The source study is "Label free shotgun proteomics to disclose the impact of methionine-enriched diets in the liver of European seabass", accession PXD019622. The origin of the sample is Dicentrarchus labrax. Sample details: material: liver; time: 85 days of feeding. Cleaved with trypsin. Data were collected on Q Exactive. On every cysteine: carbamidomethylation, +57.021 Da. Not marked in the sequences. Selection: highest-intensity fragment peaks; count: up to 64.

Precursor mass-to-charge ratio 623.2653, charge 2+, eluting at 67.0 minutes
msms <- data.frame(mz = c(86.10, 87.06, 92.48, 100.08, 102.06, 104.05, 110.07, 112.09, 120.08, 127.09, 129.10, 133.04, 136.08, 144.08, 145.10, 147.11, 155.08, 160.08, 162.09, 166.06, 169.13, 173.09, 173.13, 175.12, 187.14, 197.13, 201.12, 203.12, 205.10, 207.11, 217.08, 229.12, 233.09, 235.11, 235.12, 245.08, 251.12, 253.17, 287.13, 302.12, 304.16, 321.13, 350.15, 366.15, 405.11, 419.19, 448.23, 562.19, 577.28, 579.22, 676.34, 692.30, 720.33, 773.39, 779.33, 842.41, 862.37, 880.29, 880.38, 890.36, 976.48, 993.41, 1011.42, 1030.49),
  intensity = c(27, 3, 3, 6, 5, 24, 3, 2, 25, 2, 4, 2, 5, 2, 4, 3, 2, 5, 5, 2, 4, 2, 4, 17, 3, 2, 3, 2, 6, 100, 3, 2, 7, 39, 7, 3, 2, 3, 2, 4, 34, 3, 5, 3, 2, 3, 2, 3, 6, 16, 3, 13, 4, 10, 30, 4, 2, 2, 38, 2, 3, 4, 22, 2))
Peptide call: SFMTSICDER, probability 99%
Mods: only the fixed ones
Formula: C50H80N14O19S2
Monoisotopic mass: 1244.5166 Da
Precursor mass error: -0.4 ppm
Intensity explained: 78%
Precursor neutral mass: 1244.516 Da
Specificity: one end was not made by the enzyme
Residues the ladder does not order: S1-F2
Peak identities:
m/z 175.12: y1
m/z 304.16: y2
m/z 419.19: y3
m/z 579.22: y4
m/z 692.30: y5
m/z 779.33: y6
m/z 880.38: y7
m/z 1011.42: y8
m/z 235.11: b2
m/z 366.15: b3
m/z 287.13: y2-NH3
m/z 562.19: y4-NH3
m/z 862.37: y7-H2O
m/z 993.41: y8-H2O
m/z 207.11: a2
m/z 173.13: int SI-CO
m/z 201.12: int SI
m/z 205.10: int MT-CO
m/z 217.08: int DE-CO
m/z 233.09: int MT
m/z 245.08: int DE
m/z 405.11: int CDE
m/z 86.10: immonium L/I
m/z 102.06: immonium E
m/z 104.05: immonium M
m/z 112.09: immonium R-NH3
m/z 120.08: immonium F
m/z 133.04: immonium C(cam)